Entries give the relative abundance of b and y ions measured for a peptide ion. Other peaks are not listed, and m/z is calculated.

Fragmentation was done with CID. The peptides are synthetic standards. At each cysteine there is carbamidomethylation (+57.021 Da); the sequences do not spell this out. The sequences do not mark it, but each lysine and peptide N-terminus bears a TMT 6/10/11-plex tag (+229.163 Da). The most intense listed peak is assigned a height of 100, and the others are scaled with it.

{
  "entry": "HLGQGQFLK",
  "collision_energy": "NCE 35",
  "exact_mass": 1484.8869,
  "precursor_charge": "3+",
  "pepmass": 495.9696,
  "mzs": [245.184, 318.718, 333.200, 361.711, 367.229, 376.276, 382.747, 425.740, 475.287, 480.313, 489.360, 499.274, 537.335, 555.817, 560.340, 636.428, 665.393, 722.415, 764.487, 821.508, 850.473],
  "intensities": [1, 6, 14, 9, 5, 40, 1, 100, 2, 6, 38, 9, 5, 22, 2, 35, 10, 5, 2, 3, 5],
  "assignment": ["y2++", "y3++", "b4++", "b5++", "b1", "y1", "y4++", "b6++", "y6++", "b2", "y2", "b7++", "b3", "b8++", "y8++", "y3", "b4", "b5", "y4", "y5", "b6"]
}

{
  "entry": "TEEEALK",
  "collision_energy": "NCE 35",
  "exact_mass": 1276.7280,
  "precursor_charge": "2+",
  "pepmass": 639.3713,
  "mzs": [331.218, 345.223, 376.276, 409.745, 460.260, 474.266, 489.360, 560.397, 589.303, 689.440, 718.346, 789.383, 818.482, 902.467, 947.525],
  "intensities": [22, 3, 80, 2, 63, 14, 60, 100, 73, 59, 78, 65, 64, 58, 42],
  "assignment": ["b1", "y4++", "y1", "y5++", "b2", "y6++", "y2", "y3", "b3", "y4", "b4", "b5", "y5", "b6", "y6"]
}

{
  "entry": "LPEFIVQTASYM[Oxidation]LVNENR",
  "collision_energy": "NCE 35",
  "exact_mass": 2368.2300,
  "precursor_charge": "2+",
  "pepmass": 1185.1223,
  "mzs": [343.254, 532.247, 569.350, 716.418, 744.400, 829.502, 891.435, 928.570, 1013.999, 1054.499, 1056.629, 1141.531, 1157.677, 1212.568, 1228.714, 1313.615, 1315.746, 1441.674, 1478.809, 1540.742, 1653.827, 1800.895],
  "intensities": [50, 50, 75, 75, 25, 100, 25, 75, 50, 50, 75, 100, 75, 50, 25, 50, 50, 75, 25, 75, 25, 25],
  "assignment": ["b1", "y4", "b3", "b4", "y6", "b5", "y7", "b6", "y17++", "y8", "b7", "y9", "b8", "y10", "b9", "y11", "b10", "y12", "b11", "y13", "y14", "y15"]
}

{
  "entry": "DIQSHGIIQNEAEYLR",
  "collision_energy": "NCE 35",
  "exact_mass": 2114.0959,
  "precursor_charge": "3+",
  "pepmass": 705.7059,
  "mzs": [288.203, 345.197, 405.719, 434.230, 447.719, 451.266, 458.281, 490.772, 511.749, 547.314, 568.291, 580.309, 586.340, 611.343, 651.346, 653.344, 668.365, 673.372, 732.886, 765.389, 768.404, 780.389, 810.431, 832.926, 867.452, 885.960, 894.432, 914.457, 970.999, 980.536, 1022.490, 1093.620, 1135.574, 1221.679, 1248.658, 1305.680],
  "intensities": [3, 9, 21, 100, 2, 12, 5, 79, 3, 29, 3, 4, 19, 24, 20, 8, 20, 29, 8, 5, 8, 11, 11, 19, 2, 3, 32, 10, 4, 26, 31, 3, 37, 1, 4, 11],
  "assignment": ["y2", "b1", "b5++", "b6++", "y7++", "y3", "b2", "b7++", "y8++", "b8++", "y9++", "y4", "b3", "b9++", "y5", "y11++", "b10++", "b4", "b11++", "y13++", "b12++", "y6", "b5", "b13++", "b6", "y15++", "y7", "b14++", "b15++", "b7", "y8", "b8", "y9", "b9", "y10", "y11"]
}

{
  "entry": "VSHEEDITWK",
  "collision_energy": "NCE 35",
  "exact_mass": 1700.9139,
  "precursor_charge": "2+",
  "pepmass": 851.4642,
  "mzs": [329.239, 376.276, 416.271, 463.724, 520.267, 553.330, 562.355, 570.790, 643.833, 663.403, 682.372, 687.349, 776.487, 811.415, 891.514, 926.442, 1020.556, 1039.526, 1140.573, 1149.599, 1286.658, 1326.653, 1373.690],
  "intensities": [19, 40, 12, 4, 1, 15, 33, 4, 4, 41, 29, 8, 93, 38, 22, 100, 28, 23, 12, 23, 18, 7, 31],
  "assignment": ["b1", "y1", "b2", "b6++", "b7++", "b3", "y2", "b8++", "y8++", "y3", "b4", "y9++", "y4", "b5", "y5", "b6", "y6", "b7", "b8", "y7", "y8", "b9", "y9"]
}

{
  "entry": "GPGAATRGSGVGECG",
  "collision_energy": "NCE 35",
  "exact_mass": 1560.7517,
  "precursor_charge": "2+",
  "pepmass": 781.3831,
  "mzs": [236.070, 287.192, 384.244, 420.748, 422.134, 441.266, 449.259, 492.775, 512.303, 521.202, 570.820, 578.224, 583.340, 599.331, 638.291, 663.852, 665.256, 684.388, 722.277, 743.867, 840.489, 878.378, 897.510, 979.426, 984.542, 1041.564, 1050.463, 1121.500, 1140.632, 1178.522, 1197.654, 1275.575, 1326.696],
  "intensities": [6, 12, 1, 6, 3, 10, 3, 4, 18, 11, 12, 2, 16, 13, 3, 100, 8, 9, 8, 32, 11, 7, 2, 10, 5, 4, 14, 5, 6, 6, 4, 37, 6],
  "assignment": ["y2", "b1", "b2", "b7++", "y4", "b3", "b8++", "b9++", "b4", "y5", "b11++", "y6", "b5", "b12++", "y14++", "b13++", "y7", "b6", "y8", "b14++", "b7", "y9", "b8", "y10", "b9", "b10", "y11", "y12", "b11", "y13", "b12", "y14", "b13"]
}

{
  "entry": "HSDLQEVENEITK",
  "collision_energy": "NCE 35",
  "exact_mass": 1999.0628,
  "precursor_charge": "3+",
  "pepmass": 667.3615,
  "mzs": [477.323, 481.771, 519.775, 569.288, 641.317, 682.372, 719.450, 762.381, 810.431, 812.904, 817.428, 833.493, 939.473, 962.536, 1038.542, 1167.584],
  "intensities": [100, 2, 17, 2, 15, 2, 8, 84, 3, 31, 1, 10, 4, 6, 6, 4],
  "assignment": ["y2", "y6++", "b7++", "b3", "b9++", "b4", "y4", "b11++", "b5", "b12++", "y12++", "y5", "b6", "y6", "b7", "b8"]
}